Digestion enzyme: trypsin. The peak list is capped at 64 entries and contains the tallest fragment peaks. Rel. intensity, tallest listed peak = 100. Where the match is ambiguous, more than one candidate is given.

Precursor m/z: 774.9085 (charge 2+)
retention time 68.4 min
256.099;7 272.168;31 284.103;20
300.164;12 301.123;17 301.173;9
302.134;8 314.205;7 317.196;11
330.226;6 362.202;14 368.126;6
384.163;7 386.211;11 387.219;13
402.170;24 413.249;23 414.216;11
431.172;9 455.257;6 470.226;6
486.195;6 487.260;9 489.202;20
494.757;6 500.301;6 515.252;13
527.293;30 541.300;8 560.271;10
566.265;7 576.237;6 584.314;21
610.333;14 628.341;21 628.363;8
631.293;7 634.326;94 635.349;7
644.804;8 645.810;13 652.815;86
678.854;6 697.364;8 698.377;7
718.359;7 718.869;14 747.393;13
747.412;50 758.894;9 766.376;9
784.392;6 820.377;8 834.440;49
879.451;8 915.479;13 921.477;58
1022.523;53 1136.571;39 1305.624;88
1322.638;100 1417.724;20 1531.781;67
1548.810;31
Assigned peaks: y2 +PR (272.168) | y3 +N (386.211) | y4 +T (487.260) | y5 +F (634.326) | y6 +L (747.412) | y7 +S (834.440) | y8 +S (921.477) | y9 +T (1022.523) | y10 +N (1136.571) | y11 +W (1322.638) | y12^2+ +L (718.359) | b3 +LLW (413.249) | b4 +N (527.293) | b5 +T (628.341) | b8 +SSL (915.479) | y4-NH3 (470.226) | y10-NH3^2+ (560.271) | y11-NH3 (1305.624) | y11-H2O^2+ (652.815) | y12-H2O (1417.724) | b5-H2O (610.333) | b6-H2O (697.364) | b7-H2O (784.392) | precursor (1548.810) | int(LFT) (362.202) | int(WNTS) (489.202)
Candidates, best first:
#1 LLWNTSSLFTNPR (prob. 99%)
Modifications: none
Theoretical neutral mass: 1547.8096 Da
Error: -4.6 ppm
Matched intensity: 68%
Bonds covered: 11 of 12
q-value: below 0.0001
Precursor neutral mass: 1547.802 Da
Residues whose order the peaks leave open: P12-R13